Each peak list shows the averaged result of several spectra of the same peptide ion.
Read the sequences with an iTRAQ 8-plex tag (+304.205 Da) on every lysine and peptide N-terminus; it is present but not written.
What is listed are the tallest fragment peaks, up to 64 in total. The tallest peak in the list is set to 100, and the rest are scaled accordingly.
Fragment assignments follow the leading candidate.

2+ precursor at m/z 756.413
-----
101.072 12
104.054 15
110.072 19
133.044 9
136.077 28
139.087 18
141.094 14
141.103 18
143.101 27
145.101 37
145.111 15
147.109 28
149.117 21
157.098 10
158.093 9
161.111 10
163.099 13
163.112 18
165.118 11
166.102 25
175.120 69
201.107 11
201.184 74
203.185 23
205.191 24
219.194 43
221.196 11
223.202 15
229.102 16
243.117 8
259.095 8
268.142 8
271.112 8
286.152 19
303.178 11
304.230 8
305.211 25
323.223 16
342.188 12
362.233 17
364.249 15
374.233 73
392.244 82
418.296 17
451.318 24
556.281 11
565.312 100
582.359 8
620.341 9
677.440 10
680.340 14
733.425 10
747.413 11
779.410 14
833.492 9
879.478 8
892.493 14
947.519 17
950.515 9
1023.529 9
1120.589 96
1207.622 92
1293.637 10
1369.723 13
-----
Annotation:
101.072: imm. Q
104.054: imm. M
136.077: imm. Y
158.093: y1-NH3
175.120: y1
286.152: y2-NH3
303.178: y2
305.211: cleaved tag
342.188: int PML
364.249: a1
392.244: b1
556.281: int PMLVD
565.312: y4
620.341: b3
680.340: y5
733.425: b4
747.413: precursor-H2O 2+
779.410: y6
892.493: y7
947.519: b6
1023.529: y8
1120.589: y9
Possible peptides:
#1 SPMLVDYVQR 99%
PTMs: only the fixed ones; Share of listed intensity explained: 41%; Bonds covered: 8 of 9; Protein: Galactose-1-phosphate uridylyltransferase (galT, P09148)

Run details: The sample under study is from Escherichia coli. Peptides were fragmented with HCD.